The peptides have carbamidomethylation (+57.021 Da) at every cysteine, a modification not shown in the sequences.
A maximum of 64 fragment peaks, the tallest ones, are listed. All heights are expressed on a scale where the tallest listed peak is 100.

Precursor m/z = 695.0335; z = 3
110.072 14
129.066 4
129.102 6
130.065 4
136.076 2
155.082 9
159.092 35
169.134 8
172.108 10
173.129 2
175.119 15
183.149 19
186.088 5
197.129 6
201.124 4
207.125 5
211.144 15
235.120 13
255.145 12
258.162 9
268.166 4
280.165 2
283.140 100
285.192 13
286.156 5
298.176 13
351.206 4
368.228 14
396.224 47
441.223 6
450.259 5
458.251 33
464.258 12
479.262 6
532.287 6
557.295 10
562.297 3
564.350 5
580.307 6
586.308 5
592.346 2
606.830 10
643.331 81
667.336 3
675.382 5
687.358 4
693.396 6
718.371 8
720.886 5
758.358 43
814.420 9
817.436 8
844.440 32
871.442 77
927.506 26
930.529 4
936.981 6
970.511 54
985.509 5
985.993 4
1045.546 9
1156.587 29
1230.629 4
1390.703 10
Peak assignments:
- immonium H, 110.072
- int PG, 155.082
- immonium W, 159.092
- int PV-CO, 169.134
- int VT-CO, 173.129
- y1, 175.119
- a2, 183.149
- int GQ, 186.088
- int PV, 197.129
- int VT, 201.124
- int PH-CO, 207.125
- b2, 211.144
- int PH, 235.120
- int WV-CO, 258.162
- b3, 268.166
- int PVT-H2O, 280.165
- int PGQ, 283.140
- int WV, 286.156
- int PVT, 298.176
- a4, 368.228
- b4, 396.224
- y3-NH3, 441.223
- y3, 458.251
- b9++, 464.258
- int PGQPV, 479.262
- int PVTPH, 532.287
- b10++, 557.295
- a6, 564.350
- int PGQPVT, 580.307
- y4, 586.308
- b6, 592.346
- b11++, 606.830
- y5, 643.331
- b7-H2O, 675.382
- b7, 693.396
- int PVTPHW, 718.371
- b13++, 720.886
- y6, 758.358
- y14++, 844.440
- y7, 871.442
- b9, 927.506
- y16++, 936.981
- y8, 970.511
- y17++, 985.509
- y9, 1156.587
- y11, 1390.703
Proposed peptide: IPGQPVTPHWVLDGQPWR [very high, 99%]
Chemical formula: C98H143N27O24; Theoretical neutral mass: 2082.0799 Da; Mass error: -0.6 ppm; Explained intensity: 88%; Protein: Disintegrin and metalloproteinase domain-containing protein 33 (ADAM33, Q9BZ11); Protein positions: 35-52; Species: Homo sapiens; Observed mass: 2082.079 Da; Residues the ladder does not order: P5-V6, P8-H9, P16-W17

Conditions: Source organism: Homo sapiens. Acquired with HCD fragmentation.